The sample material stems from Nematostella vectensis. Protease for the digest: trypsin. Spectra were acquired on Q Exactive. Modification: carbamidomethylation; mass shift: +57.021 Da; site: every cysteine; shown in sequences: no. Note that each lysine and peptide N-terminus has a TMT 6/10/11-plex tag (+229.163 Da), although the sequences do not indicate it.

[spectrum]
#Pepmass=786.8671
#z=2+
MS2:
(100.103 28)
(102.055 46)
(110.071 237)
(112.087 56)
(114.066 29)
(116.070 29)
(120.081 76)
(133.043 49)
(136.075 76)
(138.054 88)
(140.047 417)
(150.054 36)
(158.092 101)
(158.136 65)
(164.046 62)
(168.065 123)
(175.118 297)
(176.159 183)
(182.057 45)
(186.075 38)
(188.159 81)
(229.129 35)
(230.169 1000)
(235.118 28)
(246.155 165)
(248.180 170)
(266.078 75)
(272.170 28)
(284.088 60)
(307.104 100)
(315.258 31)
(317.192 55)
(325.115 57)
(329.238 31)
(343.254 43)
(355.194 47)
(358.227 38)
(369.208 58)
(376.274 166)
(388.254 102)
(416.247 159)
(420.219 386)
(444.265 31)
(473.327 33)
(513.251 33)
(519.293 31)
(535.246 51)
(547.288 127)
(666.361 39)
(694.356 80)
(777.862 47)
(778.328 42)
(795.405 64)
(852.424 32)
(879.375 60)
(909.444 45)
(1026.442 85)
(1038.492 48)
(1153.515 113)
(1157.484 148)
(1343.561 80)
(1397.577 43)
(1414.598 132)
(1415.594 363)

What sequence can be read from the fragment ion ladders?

Converting the precursor at m/z 786.8671 (2+) to neutral mass gives 1571.720 Da.

y ladder, read from the C-terminal end, beginning with water plus a proton (19.018):
y1 175.118: +156.100 = R
y2 246.155: +71.037 = A
y4 420.219: +174.064 = tentatively S + S
y5 535.246: +115.027 = D
y ion 778.328: +243.082 = perhaps D + Q, or E + N, or G + W (order unknown)
y ion 879.375: +101.047 = T
y ion 1026.442: +147.067 = F
y ion 1157.484: +131.042 = M
The whole peptide (MH+) lies 415.24 above the last y ion, matching W with the terminal +229.16

Take a proton (1.007) as the start and read the b series from the N-terminus:
b1 416.247: +415.240 = W with the terminal +229.16
b2 547.288: +131.041 = M
b3 694.356: +147.068 = F
b4 795.405: +101.049 = T
b5 852.424: +57.019 = G
b6 909.444: +57.020 = G
b7 1038.492: +129.048 = E
b8 1153.515: +115.023 = D

Combined: WMFTGGED[gap 174.064]AR. These steps give only the mass of each gap.

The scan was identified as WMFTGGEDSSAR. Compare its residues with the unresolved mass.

174.064 = SS (calculated 174.064)
Calculated mass 1571.724 Da; observed 1571.720 Da.

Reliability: 0.99
Fragment assignments: imm(E) = 102.055, imm(R-NH3) = 112.087, imm(F) = 120.081, y1-NH3 = 158.092, y1 = 175.118, y2-NH3 = 229.129, tag ion = 230.169, y2 = 246.155, a1 = 388.254, b1 = 416.247, y4 = 420.219, a2 = 519.293, y5 = 535.246, b2 = 547.288, a3 = 666.361, b3 = 694.356, p-H2O(2+) = 777.862, y8 = 778.328, b4 = 795.405, b5 = 852.424, y9 = 879.375, b6 = 909.444, y10 = 1026.442, b7 = 1038.492, b8 = 1153.515, y11 = 1157.484